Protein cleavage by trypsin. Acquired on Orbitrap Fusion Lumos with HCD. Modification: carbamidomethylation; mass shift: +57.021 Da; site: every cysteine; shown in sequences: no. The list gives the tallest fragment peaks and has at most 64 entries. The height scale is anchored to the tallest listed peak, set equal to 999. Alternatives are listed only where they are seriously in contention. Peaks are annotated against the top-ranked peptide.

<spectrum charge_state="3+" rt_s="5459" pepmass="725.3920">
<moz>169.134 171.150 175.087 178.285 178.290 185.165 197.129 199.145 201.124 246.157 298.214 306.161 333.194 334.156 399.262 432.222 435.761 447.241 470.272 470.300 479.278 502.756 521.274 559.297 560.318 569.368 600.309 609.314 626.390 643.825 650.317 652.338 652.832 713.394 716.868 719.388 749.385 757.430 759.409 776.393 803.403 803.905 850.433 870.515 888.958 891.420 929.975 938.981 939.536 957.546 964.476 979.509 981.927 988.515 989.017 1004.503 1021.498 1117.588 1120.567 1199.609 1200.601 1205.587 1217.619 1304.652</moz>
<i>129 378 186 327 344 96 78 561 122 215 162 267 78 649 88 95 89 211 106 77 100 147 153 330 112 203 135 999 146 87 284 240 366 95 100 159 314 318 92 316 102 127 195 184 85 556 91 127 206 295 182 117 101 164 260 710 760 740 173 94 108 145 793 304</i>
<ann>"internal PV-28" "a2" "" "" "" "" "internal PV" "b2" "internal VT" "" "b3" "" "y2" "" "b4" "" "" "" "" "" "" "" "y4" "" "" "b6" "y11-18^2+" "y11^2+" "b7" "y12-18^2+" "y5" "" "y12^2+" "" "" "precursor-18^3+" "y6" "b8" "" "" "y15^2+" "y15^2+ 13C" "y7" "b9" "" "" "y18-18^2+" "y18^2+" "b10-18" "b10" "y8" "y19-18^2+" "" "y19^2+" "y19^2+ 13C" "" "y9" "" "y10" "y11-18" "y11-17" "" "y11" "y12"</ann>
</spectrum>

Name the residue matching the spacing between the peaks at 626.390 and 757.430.
The gap comes to 131.040. The residue that fits is methionine (M), residue mass 131.040.

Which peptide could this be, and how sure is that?
VVVTGLGMLSPVGNTVESTWK
Probability: 99%